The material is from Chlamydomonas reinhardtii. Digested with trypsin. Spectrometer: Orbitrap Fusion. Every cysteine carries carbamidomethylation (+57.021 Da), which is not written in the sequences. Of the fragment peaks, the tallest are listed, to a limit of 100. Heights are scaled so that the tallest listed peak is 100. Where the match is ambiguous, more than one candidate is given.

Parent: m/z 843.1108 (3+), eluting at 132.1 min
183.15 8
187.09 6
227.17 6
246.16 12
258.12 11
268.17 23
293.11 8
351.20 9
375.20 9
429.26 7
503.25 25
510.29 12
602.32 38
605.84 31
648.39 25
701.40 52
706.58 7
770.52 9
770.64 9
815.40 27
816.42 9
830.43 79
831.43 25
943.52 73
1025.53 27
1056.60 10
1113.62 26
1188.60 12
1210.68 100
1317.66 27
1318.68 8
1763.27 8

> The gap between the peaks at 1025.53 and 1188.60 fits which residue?
gap=163.07; residue=tyrosine (Y); residue mass=163.06

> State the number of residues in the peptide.
22 amino acid residues.

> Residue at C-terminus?
The residue is arginine (R).

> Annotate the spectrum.
1210.68 = y11 | 830.43 = y7 | 943.52 = y8 | 701.40 = y6 | 602.32 = y5 | 605.84 = y11 2+ | 815.40 = b7 | 1317.66 = b11 | 1025.53 = b9 | 1113.62 = y10 | 503.25 = y4 | 268.17 = internal-PGL | 1188.60 = b10 | 246.16 = y2 | 510.29 = internal-PGLLE | 258.12 = b2 | 1056.60 = y9 | 351.20 = y6 2+ | 375.20 = y3 | 293.11 = internal-YE | 227.17 = internal-LL

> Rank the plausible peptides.
AWNSDKLPIYEPGLLEVVQEAR (99%)

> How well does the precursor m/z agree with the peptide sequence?
The calculated m/z is 843.1112, so the error is -0.5 ppm.

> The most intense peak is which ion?
m/z 1210.68: y11, the last 11 residues (PGLLEVVQEAR), charge 1+.

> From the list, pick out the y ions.
y2, y3, y4, y5, y6, y7, y8, y9, y10 and y11.

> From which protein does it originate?
UDP-glucose 6-dehydrogenase (CHLRE_06g278185v5, A8J914), residues 40 to 61.